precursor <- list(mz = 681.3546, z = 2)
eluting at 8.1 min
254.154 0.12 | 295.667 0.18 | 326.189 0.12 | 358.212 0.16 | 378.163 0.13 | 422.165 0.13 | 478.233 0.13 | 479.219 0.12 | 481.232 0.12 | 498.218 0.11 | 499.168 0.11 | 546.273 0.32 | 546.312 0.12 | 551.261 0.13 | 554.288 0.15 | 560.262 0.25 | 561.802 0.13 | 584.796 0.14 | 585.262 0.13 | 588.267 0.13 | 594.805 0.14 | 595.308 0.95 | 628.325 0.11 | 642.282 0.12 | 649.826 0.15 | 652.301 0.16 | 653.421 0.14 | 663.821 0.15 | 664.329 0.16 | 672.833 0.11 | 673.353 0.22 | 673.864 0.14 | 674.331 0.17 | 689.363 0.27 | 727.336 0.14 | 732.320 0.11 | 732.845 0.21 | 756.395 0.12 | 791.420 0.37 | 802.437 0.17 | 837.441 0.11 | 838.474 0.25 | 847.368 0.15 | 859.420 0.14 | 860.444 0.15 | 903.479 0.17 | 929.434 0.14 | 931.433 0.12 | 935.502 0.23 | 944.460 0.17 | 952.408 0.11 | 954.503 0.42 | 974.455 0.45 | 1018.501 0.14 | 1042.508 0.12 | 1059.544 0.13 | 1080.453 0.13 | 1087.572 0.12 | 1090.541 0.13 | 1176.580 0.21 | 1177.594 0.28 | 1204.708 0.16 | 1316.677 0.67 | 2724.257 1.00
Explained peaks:
326.189,b3-18
479.219,b8-17^2+
560.262,b5
672.833,prec-17^2+
673.353,b6
689.363,y5
802.437,y6
859.420,b7
903.479,y7
974.455,b8
1018.501,y8
1176.580,y10
Peptide call: (cam)-KSADTLWDIQK (0.45); K(cam)SADTLWDIQK (0.45)
The peaks do not settle the modification site.
Protein match: L-lactate dehydrogenase B chain (Ldhb, P16125)

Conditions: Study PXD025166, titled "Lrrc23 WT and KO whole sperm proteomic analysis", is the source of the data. The specimen is from Mus musculus. Conditions of this sample: material: sperm; genotype: wild type; extract: urea lysate, trypsin digest. The peptides result from digestion with trypsin. Instrument for these spectra: timsTOF Pro.